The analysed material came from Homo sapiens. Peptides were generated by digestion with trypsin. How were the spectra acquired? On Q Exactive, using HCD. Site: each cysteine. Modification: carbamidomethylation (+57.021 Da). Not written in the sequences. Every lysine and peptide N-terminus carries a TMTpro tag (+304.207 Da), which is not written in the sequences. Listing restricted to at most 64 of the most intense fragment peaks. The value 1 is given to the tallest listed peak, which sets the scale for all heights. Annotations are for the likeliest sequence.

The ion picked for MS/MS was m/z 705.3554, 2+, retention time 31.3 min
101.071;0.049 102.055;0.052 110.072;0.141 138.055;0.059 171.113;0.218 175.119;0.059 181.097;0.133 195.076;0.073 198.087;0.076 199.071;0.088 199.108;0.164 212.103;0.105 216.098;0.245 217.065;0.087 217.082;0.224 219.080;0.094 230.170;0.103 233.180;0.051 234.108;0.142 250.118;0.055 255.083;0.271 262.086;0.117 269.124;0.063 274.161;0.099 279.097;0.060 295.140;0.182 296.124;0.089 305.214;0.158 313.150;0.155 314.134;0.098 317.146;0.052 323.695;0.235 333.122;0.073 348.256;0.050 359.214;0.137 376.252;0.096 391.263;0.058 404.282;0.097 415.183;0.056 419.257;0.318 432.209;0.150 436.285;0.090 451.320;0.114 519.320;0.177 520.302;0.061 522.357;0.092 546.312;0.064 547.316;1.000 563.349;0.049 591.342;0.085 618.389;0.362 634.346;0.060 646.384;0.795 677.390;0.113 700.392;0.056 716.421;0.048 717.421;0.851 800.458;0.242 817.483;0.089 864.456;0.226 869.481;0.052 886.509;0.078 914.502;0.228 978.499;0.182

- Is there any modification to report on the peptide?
  Yes. Modification entry: oxidation on M5.

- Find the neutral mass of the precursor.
  Computed: 1408.696 Da. Method: (m/z − 1.00728) × 2.

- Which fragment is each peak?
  {"y2 +NT": 234.108, "y4 +PT": 432.209, "b1 +N": 419.257, "b2 +Q": 547.316, "b3 +V": 646.384, "b4 +A": 717.421, "b5 +M(ox)": 864.456, "b6 +N": 978.499, "y1-H2O": 102.055, "y2-H2O": 216.098, "y2-NH3": 217.082, "y3-H2O": 317.146, "y4-NH3": 415.183, "b4-NH3": 700.392, "b5-CH4SO": 800.458, "b6-CH4SO": 914.502, "a1": 391.263, "a2": 519.320, "a3": 618.389, "internal VA": 171.113, "internal PT-H2O": 181.097, "internal PT": 199.108, "internal NP": 212.103, "internal AM(ox)": 219.080, "internal M(ox)N": 262.086, "internal NPT-H2O": 295.140, "internal NPT": 313.150, "internal AM(ox)N": 333.122, "immonium Q": 101.071, "cleaved tag": 305.214}

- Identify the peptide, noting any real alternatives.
  NQVAM(ox)NPTNT
Posterior probability: 99%